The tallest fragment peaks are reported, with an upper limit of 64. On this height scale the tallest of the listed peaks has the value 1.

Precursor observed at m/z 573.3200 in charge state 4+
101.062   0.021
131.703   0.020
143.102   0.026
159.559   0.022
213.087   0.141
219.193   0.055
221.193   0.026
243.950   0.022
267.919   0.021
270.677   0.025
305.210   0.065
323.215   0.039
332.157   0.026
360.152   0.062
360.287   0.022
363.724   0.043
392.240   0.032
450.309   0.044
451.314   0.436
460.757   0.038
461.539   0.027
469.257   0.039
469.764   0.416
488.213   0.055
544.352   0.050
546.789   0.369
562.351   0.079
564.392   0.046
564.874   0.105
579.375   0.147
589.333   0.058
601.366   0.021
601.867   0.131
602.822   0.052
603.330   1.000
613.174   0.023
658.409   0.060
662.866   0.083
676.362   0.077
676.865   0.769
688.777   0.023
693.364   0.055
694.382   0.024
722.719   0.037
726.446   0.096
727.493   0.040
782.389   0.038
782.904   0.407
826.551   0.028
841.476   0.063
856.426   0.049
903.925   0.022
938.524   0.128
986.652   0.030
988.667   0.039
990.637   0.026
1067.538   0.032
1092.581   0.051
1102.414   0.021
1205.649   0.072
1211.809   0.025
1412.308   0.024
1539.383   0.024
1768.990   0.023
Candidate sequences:
1. [+304.2054]-FRPSGGGELFPDFQK[+304.2054] (prob. 0.99)
PTMs: an iTRAQ 8-plex tag on the N-terminus and an iTRAQ 8-plex tag on K15; Mass error: +6.2 ppm; Bonds covered: 7 of 14; Species: Phaeodactylum tricornutum; Measured neutral mass: 2289.251 Da
Fragment annotation: PD internal at 213.087 | cleaved tag at 305.210 | FPD internal at 360.152 | y(3) 2+ at 363.724 | y(1) at 451.314 | y(5)-H2O 2+ at 460.757 | y(5) 2+ at 469.764 | PDFQ internal at 488.213 | b(8) 2+ at 546.789 | y(2)-NH3 at 562.351 | y(2) at 579.375 | b(9) 2+ at 603.330 | b(10) 2+ at 676.865 | y(3) at 726.446 | b(12) 2+ at 782.904 | y(4) at 841.476 | b(13) 2+ at 856.426 | y(5) at 938.524 | b(8) at 1092.581 | b(9) at 1205.649

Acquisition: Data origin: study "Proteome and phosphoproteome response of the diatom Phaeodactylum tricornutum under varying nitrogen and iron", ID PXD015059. Organism: Phaeodactylum tricornutum. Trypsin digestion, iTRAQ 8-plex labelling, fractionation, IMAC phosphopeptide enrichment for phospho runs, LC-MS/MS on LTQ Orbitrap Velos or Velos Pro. Sample conditions: material: cells. Digestion enzyme: trypsin. The measurements were made on LTQ Orbitrap Velos.